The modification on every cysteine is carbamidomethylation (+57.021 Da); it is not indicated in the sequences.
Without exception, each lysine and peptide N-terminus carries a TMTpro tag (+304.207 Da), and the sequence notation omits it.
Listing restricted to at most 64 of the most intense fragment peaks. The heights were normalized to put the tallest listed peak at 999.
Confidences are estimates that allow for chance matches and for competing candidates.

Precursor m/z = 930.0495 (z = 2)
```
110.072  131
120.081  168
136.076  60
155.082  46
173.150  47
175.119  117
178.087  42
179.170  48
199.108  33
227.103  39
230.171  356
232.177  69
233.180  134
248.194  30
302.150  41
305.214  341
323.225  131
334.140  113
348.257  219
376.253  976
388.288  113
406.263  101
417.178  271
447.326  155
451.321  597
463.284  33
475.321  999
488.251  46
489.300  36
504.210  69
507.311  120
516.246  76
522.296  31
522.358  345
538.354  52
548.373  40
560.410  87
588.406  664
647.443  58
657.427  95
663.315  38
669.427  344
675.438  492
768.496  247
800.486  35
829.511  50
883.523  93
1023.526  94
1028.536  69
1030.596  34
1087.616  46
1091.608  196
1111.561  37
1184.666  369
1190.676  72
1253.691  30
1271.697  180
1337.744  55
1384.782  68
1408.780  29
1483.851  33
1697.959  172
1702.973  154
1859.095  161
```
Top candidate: AVISPGFDVFAK
Posterior probability: 0.99
Formula: C76[13C]14H141N15[15N]4O22 | Calculated monoisotopic mass: 1858.0850 Da | Precursor mass error: -0.3 ppm | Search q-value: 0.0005 | Protein match: Complement C2 (C2, P06681) | Precursor neutral mass: 1858.084 Da
Assigned peaks:
```
110.072  131 none
120.081  168 F immonium
136.076  60 none
155.082  46 int(PG)
173.150  47 none
175.119  117 none
178.087  42 none
179.170  48 none
199.108  33 none
227.103  39 none
230.171  356 none
232.177  69 none
233.180  134 none
248.194  30 none
302.150  41 int(PGF)
305.214  341 intact tag
323.225  131 none
334.140  113 none
348.257  219 a1
376.253  976 b1
388.288  113 none
406.263  101 none
417.178  271 int(PGFD)
447.326  155 a2
451.321  597 y1
463.284  33 none
475.321  999 b2
488.251  46 none
489.300  36 none
504.210  69 none
507.311  120 none
516.246  76 int(PGFDV)
522.296  31 none
522.358  345 y2
538.354  52 none
548.373  40 none
560.410  87 a3
588.406  664 b3
647.443  58 a4
657.427  95 b4-H2O
663.315  38 int(PGFDVF)
669.427  344 y3
675.438  492 b4
768.496  247 y4
800.486  35 none
829.511  50 b6
883.523  93 y5
1023.526  94 none
1028.536  69 none
1030.596  34 y6
1087.616  46 y7
1091.608  196 b8
1111.561  37 none
1184.666  369 y8
1190.676  72 b9
1253.691  30 y9-H2O
1271.697  180 y9
1337.744  55 b10
1384.782  68 y10
1408.780  29 b11
1483.851  33 y11
1697.959  172 none
1702.973  154 none
1859.095  161 precursor
```

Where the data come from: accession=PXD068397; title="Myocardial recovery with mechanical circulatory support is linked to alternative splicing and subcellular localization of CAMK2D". Sample source (organism): Homo sapiens. Protease for the digest: trypsin. Which instrument? Q Exactive HF-X. Multiply charged fragments may be listed at their singly charged m/z, since the data were charge-deconvoluted.